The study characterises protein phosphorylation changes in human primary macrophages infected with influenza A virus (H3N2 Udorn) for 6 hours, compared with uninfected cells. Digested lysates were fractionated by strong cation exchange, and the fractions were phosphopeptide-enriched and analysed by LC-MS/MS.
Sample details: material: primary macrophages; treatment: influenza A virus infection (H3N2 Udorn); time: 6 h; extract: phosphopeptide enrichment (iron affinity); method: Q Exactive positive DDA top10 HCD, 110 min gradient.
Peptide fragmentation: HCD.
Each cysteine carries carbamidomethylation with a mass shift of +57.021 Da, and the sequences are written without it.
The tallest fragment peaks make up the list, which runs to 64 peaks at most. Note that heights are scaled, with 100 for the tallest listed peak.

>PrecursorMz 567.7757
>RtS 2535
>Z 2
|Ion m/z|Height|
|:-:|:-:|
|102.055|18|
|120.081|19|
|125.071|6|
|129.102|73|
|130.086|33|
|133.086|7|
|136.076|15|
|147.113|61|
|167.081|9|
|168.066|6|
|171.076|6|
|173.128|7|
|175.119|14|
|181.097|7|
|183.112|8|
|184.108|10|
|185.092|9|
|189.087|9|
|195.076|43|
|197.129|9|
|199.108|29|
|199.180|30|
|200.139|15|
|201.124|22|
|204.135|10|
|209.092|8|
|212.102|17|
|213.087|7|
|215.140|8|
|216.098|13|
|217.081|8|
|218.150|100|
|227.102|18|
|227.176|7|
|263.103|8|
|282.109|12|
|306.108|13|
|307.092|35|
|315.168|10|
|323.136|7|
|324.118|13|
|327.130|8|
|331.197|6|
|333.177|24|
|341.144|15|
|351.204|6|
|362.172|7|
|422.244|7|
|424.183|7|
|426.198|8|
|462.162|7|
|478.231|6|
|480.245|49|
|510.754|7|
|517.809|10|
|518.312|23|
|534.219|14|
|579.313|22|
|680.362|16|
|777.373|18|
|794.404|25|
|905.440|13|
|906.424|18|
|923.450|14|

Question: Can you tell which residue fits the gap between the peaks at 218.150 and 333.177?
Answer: Peak-to-peak difference 115.027; matches aspartate (D), residue mass 115.027.

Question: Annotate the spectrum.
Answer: imm F at 120.08; y1-H2O+ at 129.10; y1-NH3+ at 130.09; y1+ at 147.11; a2+ at 184.11; b2-NH3+ at 195.08; int(PQ[+0.9840]-CO) at 199.11; y2-H2O+ at 200.14; y2-NH3+ at 201.12; b2+ at 212.10; int(NT) at 216.10; y2+ at 218.15; int(PQ[+0.9840]) at 227.10; int(FD) at 263.10; y3-H2O+ at 315.17; b3-H2O+ at 323.14; b3-NH3+ at 324.12; y3+ at 333.18; b3+ at 341.14; int(VFD) at 362.17; y4+ at 480.25; y9++ at 510.75; y5+ at 579.31; y6+ at 680.36; y7-NH3+ at 777.37; y7+ at 794.40; y8-H2O+ at 905.44; y8-NH3+ at 906.42; y8+ at 923.45

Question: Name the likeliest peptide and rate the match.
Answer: NPQ[+0.9840]NTVFDAK (prob. 0.99)

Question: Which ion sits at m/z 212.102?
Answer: For m/z 212.102, the assignment is b2+: the first 2 residues (NP), charge 1+.

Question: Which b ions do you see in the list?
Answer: b2 and b3.

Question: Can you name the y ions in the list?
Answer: y1, y2, y3, y4, y5, y6, y7, y8 and y9.

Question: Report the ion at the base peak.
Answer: Peak at m/z 218.150, assigned y2+: the last 2 residues (AK), charge 1+.